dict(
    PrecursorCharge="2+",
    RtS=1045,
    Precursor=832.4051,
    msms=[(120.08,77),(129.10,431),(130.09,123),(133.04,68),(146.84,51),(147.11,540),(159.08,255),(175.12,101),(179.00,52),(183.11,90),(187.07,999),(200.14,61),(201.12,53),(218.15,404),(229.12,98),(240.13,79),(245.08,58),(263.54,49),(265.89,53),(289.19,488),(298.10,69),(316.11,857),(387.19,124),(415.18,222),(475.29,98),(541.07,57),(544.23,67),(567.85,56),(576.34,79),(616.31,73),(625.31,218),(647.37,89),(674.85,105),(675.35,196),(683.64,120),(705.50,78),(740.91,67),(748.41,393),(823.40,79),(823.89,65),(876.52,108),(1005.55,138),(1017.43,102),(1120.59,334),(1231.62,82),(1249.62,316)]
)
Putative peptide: GEEVEDEKTATSVAAK
Certainty: 0.99
Modified residues: none
Formula: C68H114N18O30
Calculated mass: 1662.7948 Da
Share of listed intensity explained: 86%
Bonds covered: 13 of 15
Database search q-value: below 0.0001
Taxon: Phaeodactylum tricornutum
Precursor neutral mass: 1662.796 Da
Order not fixed by the main ion series: G1-E2, S12-V13
Matched peaks:
mz,ion
187.07,b2
316.11,b3
147.11,y1
289.19,y3
129.10,y1-18
218.15,y2
748.41,y8
1120.59,y11
1249.62,y12
159.08,a2
415.18,b4
625.31,y12^2
1005.55,y10
387.19,a4
130.09,y1-17
876.52,y9
674.85,y13^2
1017.43,b9
475.29,y5
229.12,internal-EV
647.37,y7
1231.62,y12-18
576.34,y6
823.40,prec-18^2
616.31,y12-18^2
298.10,b3-18
544.23,b5
823.89,prec-17^2
200.14,y2-18
245.08,internal-ED
201.12,y2-17

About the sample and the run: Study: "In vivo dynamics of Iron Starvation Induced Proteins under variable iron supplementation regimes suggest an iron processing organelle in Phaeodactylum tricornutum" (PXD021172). Organism: Phaeodactylum tricornutum. The protease here was trypsin. The measurements were made on Q Exactive Plus.